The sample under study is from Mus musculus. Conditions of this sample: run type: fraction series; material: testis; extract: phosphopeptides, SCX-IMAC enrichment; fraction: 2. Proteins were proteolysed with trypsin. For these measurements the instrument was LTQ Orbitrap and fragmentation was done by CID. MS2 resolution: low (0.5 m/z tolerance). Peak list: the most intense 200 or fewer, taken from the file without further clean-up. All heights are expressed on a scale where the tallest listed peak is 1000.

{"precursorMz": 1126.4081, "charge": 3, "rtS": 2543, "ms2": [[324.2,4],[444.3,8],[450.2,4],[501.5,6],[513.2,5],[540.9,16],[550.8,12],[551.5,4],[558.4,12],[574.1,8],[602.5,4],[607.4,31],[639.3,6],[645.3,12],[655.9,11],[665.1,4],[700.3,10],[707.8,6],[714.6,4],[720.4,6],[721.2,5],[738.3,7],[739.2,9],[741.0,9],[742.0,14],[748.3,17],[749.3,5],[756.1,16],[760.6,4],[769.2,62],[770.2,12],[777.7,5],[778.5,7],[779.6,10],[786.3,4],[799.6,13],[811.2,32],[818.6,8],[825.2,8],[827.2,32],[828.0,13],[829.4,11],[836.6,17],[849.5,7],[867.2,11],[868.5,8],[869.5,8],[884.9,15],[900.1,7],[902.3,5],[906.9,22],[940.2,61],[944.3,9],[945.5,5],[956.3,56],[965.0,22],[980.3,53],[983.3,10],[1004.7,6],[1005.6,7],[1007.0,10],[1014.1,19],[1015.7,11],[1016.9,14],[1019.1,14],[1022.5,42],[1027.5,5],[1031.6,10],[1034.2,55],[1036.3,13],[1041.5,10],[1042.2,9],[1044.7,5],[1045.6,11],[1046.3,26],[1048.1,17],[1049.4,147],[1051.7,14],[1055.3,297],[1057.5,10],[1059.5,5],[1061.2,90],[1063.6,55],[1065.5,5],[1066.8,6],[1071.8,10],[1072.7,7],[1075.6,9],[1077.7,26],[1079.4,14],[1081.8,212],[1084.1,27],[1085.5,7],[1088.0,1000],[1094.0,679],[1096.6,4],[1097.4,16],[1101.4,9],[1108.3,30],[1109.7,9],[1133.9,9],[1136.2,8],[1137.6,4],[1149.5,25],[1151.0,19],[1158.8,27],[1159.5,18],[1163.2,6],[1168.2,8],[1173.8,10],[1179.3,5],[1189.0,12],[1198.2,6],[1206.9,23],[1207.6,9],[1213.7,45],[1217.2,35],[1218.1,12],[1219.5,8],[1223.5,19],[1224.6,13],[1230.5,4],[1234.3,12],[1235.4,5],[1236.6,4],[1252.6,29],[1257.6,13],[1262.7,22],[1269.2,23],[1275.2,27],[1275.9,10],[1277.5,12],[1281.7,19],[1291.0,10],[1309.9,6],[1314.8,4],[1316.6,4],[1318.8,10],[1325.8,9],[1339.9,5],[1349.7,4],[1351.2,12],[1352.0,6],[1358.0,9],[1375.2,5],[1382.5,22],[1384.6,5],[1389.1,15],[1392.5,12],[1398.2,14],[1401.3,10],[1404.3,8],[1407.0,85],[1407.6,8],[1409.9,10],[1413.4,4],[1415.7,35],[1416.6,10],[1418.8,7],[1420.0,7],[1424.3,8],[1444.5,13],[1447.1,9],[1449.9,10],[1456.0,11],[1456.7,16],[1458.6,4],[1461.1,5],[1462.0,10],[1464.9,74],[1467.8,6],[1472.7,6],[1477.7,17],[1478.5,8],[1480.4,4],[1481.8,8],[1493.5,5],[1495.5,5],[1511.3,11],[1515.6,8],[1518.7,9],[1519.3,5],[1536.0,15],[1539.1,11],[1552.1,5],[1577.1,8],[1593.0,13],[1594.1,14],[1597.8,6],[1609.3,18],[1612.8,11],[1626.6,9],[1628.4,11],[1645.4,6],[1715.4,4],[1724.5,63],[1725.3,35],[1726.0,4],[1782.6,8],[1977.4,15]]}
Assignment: GPAGS(+79.97)PC(+57.02)EEGDDVEEDGTS(+79.97)DLRDEAS(+79.97)SVTR
Assignment confidence: outside chance, 30%
Alternatives: GPAGS(+79.97)PC(+57.02)EEGDDVEEDGTS(+79.97)DLRDEASS(+79.97)VTR (outside chance, 25%); GPAGS(+79.97)PC(+57.02)EEGDDVEEDGTS(+79.97)DLRDEASSVT(+79.97)R (outside chance, 25%)
Same sequence; the site is what is uncertain.
Measured neutral mass: 3376.202 Da
Fragment annotation (best match): 607.4 y10²⁺, 965.0 y17-H3PO4²⁺, 1022.5 b10, 1034.2 b20-H3PO4²⁺, 1055.3 y18-NH3²⁺, 1063.6 y18²⁺, 1094.0 prec-H3PO4³⁺, 1206.9 y21²⁺, 1213.7 y10, 1252.6 b12, 1262.7 y22-H2O²⁺, 1275.2 b23²⁺, 1382.5 b14-H3PO4, 1407.0 y24-H2O²⁺, 1415.7 y25-H3PO4²⁺, 1464.9 y25²⁺, 1724.5 b16